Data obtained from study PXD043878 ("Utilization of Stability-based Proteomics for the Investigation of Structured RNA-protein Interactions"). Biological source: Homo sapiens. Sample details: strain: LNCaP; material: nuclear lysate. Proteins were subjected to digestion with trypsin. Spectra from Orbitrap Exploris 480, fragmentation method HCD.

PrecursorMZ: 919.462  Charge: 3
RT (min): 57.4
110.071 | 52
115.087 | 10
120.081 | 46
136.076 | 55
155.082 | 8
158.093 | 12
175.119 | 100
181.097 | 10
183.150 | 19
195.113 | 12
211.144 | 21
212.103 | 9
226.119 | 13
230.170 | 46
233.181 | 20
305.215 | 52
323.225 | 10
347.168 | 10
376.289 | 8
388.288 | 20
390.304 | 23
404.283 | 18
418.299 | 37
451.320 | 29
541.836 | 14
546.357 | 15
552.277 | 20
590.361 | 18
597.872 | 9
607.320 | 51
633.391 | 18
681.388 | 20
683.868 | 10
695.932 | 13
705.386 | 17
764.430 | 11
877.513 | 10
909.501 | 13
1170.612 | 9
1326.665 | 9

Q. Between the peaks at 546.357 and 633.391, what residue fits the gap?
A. A residue mass of 87.032, that of serine (S), matches the observed gap of 87.034.

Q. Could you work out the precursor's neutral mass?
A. 2755.364 Da = 3 × (m/z − 1.00728).

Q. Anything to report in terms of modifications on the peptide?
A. Yes, it bears a TMTpro tag on the N-terminus, oxidation on M11 and a TMTpro tag on K12.

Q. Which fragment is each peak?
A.
175.119  y1
347.168  y3
607.320  y5
418.299  b1
546.357  b2
633.391  b3
764.430  b4
877.513  b5
1326.665  b9
158.093  y1-NH3
390.304  a1
120.081  imm F
136.076  imm Y
305.215  tag ion

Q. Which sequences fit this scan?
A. [TMTpro]-IQSMLGNYDEM[Oxidation]K[TMTpro]DFIGDR
Reliability: 99%
Lower-ranked matches: none found